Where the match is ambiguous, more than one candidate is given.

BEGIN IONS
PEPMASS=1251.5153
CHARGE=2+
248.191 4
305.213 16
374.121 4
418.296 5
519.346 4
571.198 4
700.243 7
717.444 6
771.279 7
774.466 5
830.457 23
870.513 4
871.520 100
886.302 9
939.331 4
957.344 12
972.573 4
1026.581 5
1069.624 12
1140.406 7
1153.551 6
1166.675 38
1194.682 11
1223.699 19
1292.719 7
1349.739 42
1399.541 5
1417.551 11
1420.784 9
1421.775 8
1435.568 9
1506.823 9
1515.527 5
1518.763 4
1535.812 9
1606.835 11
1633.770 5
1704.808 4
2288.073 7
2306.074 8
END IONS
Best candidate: DEEQS[+79.9663]EADAGS[+79.9663]GPPTPGPTTLGPK[+4.0251] [99%]
PTMs: phosphorylation on S5, phosphorylation on S11 and a SILAC label on K24; Share of listed intensity explained: 76%; Source protein: Helicase SRCAP (SRCAP, Q6ZRS2); Position in protein: 558-581; Stretches of unproven order: D1-E3, Q4-E6, A9-S11, P18-T19, P23-K24
Assigned peaks: 248.191 = y2 | 305.213 = y3 | 374.121 = b3 | 418.296 = y4 | 519.346 = y5 | 571.198 = b5-H3PO4 | 700.243 = b6-H3PO4 | 717.444 = y7 | 771.279 = b7-H3PO4 | 774.466 = y8 | 871.520 = y9 | 886.302 = b8-H3PO4 | 957.344 = b9-H3PO4 | 972.573 = y10 | 1069.624 = y11 | 1166.675 = y12 | 1223.699 = y13 | 1292.719 = y14-H3PO4 | 1349.739 = y15-H3PO4 | 1420.784 = y16-H3PO4 | 1421.775 = y16-H3PO4 13C | 1518.763 = y16 | 1535.812 = y17-H3PO4 | 1606.835 = y18-H3PO4 | 1633.770 = y17 | 1704.808 = y18

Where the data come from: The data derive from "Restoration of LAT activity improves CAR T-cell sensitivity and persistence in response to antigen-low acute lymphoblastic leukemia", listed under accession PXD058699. Taxon: Homo sapiens. Protease used: trypsin. MS instrument: Q Exactive HF-X. Peaks come from MaxQuant's processed lists, in which most multiply charged fragments are given as 1+.